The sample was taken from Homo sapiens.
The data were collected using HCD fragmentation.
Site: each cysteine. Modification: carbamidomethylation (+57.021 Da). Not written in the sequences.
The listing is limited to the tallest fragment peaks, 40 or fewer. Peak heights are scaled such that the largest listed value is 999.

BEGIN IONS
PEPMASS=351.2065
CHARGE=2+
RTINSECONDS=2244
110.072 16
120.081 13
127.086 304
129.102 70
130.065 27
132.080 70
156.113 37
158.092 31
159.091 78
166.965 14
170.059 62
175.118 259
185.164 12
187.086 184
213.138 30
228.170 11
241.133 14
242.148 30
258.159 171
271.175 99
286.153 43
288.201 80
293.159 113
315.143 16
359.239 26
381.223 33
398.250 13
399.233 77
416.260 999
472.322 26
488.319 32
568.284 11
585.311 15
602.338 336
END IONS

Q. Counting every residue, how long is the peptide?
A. Peptide length = 6 residues.

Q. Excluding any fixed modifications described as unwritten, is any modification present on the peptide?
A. None to report.

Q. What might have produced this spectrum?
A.
1) VWGALR 99%

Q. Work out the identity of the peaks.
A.
| m/z | ion |
|---|---|
| 158.092 | y1-NH3+ |
| 159.091 | Imm-W |
| 175.118 | y1+ |
| 242.148 | internal-GAL |
| 258.159 | a2+ |
| 271.175 | y2-NH3+ |
| 286.153 | b2+ |
| 288.201 | y2+ |
| 293.159 | y5-NH3++ |
| 315.143 | internal-WGA |
| 359.239 | y3+ |
| 398.250 | y4-H2O+ |
| 399.233 | y4-NH3+ |
| 416.260 | y4+ |
| 585.311 | y5-NH3+ |
| 602.338 | y5+ |